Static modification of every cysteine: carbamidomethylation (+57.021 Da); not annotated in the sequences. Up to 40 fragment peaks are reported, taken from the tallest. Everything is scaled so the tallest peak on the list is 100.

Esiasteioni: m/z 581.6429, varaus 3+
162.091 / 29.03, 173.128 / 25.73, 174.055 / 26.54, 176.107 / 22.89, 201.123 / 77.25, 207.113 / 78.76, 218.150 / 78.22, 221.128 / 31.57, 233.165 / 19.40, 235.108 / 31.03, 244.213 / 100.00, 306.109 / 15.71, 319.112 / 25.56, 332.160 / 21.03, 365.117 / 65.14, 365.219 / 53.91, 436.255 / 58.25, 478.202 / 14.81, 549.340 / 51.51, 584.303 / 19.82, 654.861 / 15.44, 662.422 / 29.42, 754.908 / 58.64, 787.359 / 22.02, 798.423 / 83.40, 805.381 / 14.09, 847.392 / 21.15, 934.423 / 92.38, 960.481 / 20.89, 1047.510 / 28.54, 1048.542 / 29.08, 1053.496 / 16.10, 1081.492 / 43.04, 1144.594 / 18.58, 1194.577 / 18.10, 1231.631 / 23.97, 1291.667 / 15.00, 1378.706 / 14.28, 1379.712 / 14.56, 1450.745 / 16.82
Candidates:
- FSGLRDEEFLLAFAK: 99%
PTMs: none
Formula: C82H123N19O23
Calculated monoisotopic mass: 1741.9039 Da
Precursor error: +1.7 ppm
Cleavages seen: 9 of 14
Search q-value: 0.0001
Species: Entamoeba histolytica
Neutral mass: 1741.907 Da
Residues the ladder does not order: G3-E7, A14-K15
Fragment annotation: 218.150 y2 +AK | 365.219 y3 +F | 436.255 y4 +A | 549.340 y5 +L | 662.422 y6 +L | 754.908 y13^2 | 798.423 y14^2 +S | 235.108 b2 +FS | 805.381 b7 | 934.423 b8 +E | 1081.492 b9 +F | 1194.577 b10 +L | 1378.706 b12 +LA | 201.123 y2-NH3 | 207.113 a2 | 1053.496 a9 | 1379.712 b12 iso1

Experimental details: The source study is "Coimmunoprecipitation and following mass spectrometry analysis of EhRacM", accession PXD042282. The sample comes from Entamoeba histolytica HM-1:IMSS. Recorded for this sample: strain: HM-1:IMSS; material: trophozoites; genotype: empty vector (pEhEx-HA mock); treatment: DSP crosslinking; medium: BIS medium; extract: anti-HA co-immunoprecipitation eluate. Proteins were cut into peptides with trypsin. The spectra were recorded on Orbitrap Fusion Lumos.